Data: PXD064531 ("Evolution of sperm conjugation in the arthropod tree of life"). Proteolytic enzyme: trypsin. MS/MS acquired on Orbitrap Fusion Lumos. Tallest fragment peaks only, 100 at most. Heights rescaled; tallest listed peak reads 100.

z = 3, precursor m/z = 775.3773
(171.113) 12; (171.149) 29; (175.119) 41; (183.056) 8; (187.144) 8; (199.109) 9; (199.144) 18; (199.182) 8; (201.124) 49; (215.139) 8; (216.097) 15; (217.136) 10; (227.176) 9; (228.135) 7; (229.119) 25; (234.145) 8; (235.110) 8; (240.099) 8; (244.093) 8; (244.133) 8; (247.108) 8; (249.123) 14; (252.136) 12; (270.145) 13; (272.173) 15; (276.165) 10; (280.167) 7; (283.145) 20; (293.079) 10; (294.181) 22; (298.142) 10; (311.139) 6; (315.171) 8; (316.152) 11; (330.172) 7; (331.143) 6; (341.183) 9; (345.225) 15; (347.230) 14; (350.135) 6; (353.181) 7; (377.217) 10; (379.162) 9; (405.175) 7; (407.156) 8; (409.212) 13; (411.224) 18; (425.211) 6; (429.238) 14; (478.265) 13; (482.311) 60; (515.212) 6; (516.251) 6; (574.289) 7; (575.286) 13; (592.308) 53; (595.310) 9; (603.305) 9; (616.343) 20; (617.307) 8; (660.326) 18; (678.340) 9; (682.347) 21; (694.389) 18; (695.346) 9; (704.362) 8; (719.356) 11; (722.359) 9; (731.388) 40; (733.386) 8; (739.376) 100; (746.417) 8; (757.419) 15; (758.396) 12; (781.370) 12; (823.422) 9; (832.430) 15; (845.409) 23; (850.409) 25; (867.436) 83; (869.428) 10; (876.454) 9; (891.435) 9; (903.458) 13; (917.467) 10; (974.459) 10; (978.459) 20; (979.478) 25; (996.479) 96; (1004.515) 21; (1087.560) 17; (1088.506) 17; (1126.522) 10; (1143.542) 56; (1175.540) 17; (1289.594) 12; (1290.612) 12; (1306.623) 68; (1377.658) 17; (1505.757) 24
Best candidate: VVYTNTPTAAYFEQFNTTTR
Confidence: confident, 99%
Other candidates: none close
Modified residues: none
Matched intensity: 49%
Backbone bonds with an ion: 14 of 19
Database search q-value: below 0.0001
Protein match: RIB43A-like with coiled-coils protein 2 (g.22083, A0A1B6F0L8)
What each peak is: 175.119 is y1; 276.165 is y2; 377.217 is y3; 478.265 is y4; 592.308 is y5; 739.376 is y6; 867.436 is y7; 996.479 is y8; 1143.542 is y9; 1306.623 is y10; 1377.658 is y11; 199.144 is b2; 678.340 is b6; 876.454 is b8; 574.289 is y5-H2O; 575.286 is y5-NH3; 722.359 is y6-NH3; 850.409 is y7-NH3; 425.211 is y7-H2O²⁺; 978.459 is y8-H2O; 1126.522 is y9-NH3; 1289.594 is y10-NH3; 660.326 is b6-H2O; 171.149 is a2; 171.113 is TP-CO internal; 199.109 is TP internal; 216.097 is TN internal; 235.110 is AY internal; 244.133 is TAA internal; 252.136 is PTA-H2O internal; 270.145 is PTA internal; 283.145 is YF-CO internal; 311.139 is YF internal; 341.183 is PTAA internal; 379.162 is YTN internal